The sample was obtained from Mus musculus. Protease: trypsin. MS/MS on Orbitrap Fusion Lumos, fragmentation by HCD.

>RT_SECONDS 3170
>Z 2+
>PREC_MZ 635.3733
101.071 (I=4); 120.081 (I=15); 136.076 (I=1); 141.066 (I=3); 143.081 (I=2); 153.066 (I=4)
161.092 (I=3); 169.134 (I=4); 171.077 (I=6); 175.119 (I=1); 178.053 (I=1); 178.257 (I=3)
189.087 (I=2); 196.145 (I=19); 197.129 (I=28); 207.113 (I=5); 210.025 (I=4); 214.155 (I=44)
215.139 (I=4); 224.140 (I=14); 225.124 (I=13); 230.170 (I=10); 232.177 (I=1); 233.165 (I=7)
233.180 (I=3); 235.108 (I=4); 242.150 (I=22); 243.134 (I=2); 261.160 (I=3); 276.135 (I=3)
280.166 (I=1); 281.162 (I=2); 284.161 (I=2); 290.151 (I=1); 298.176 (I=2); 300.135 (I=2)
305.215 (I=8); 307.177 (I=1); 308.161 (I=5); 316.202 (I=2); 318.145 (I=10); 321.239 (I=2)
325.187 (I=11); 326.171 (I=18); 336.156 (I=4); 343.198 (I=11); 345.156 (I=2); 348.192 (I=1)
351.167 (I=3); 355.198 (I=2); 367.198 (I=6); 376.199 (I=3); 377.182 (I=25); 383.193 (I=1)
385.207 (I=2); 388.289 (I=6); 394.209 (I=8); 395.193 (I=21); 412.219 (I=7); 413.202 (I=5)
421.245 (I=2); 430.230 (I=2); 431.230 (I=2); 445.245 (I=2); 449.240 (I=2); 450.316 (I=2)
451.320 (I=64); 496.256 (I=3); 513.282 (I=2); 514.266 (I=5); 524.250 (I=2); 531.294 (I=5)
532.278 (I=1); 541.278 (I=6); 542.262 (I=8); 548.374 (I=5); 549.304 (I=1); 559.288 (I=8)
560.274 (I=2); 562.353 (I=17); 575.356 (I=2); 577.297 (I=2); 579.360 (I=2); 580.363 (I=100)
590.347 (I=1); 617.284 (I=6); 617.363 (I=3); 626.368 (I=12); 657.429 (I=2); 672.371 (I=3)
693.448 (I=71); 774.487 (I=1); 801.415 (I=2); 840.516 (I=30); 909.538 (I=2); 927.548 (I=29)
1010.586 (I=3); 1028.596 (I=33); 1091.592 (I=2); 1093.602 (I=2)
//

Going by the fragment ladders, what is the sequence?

Precursor: m/z 635.3733; charge: 2+; neutral mass: 1268.732 Da.

y ladder (C-terminus first), start = water + proton (19.018):
y1 451.320: +432.302 = K(+304.21)
y2 580.363: +129.043 = E
y3 693.448: +113.085 = L/I
y4 840.516: +147.068 = F
y5 927.548: +87.032 = S
y6 1028.596: +101.048 = T
Spacing between the final y ion and MH+: 241.14 = a gap, perhaps L/I + Q

From the N-terminus, the b series, with one proton (1.007) as its origin:
b2 242.150: +241.143 = a gap, perhaps L/I + Q
b3 343.198: +101.048 = T
b4 430.230: +87.032 = S
b5 577.297: +147.067 = F
End of the b ladder to MH+ - H2O: 674.43 = an unresolved gap

Partial sequence: {241.143}TSFLEK(+304.21). Leu and Ile weigh the same, so both are written L.

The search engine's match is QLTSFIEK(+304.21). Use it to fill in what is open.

- QL: calculated 241.143, observed 241.143
The whole peptide comes to 1268.730 Da, against 1268.732 measured.

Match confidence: very strong
Explained peaks: y1 = 451.320, y2 = 580.363, y3 = 693.448, y4 = 840.516, y5 = 927.548, y6 = 1028.596, b2 = 242.150, b3 = 343.198, b4 = 430.230, b5 = 577.297, y2-H2O = 562.353, y5-H2O = 909.538, y6-H2O = 1010.586, b2-H2O = 224.140, b2-NH3 = 225.124, b3-H2O = 325.187, b3-NH3 = 326.171, b4-H2O = 412.219, b4-NH3 = 413.202, b5-H2O = 559.288, b5-NH3 = 560.274, b6-H2O = 672.371, b7-H2O = 801.415, a1 = 101.071, a2 = 214.155, a5 = 549.304, precursor-H2O 2+ = 626.368, internal TS-CO = 161.092, internal TS-H2O = 171.077, internal TS = 189.087, internal LT-H2O = 197.129, internal SF-CO = 207.113, internal LT = 215.139, internal FI-CO = 233.165, internal SF = 235.108, internal IE = 243.134, internal FI = 261.160, internal TSF-H2O = 318.145, internal TSF = 336.156, internal SFI = 348.192, internal LTSF = 449.240, imm. F = 120.081, intact tag = 305.215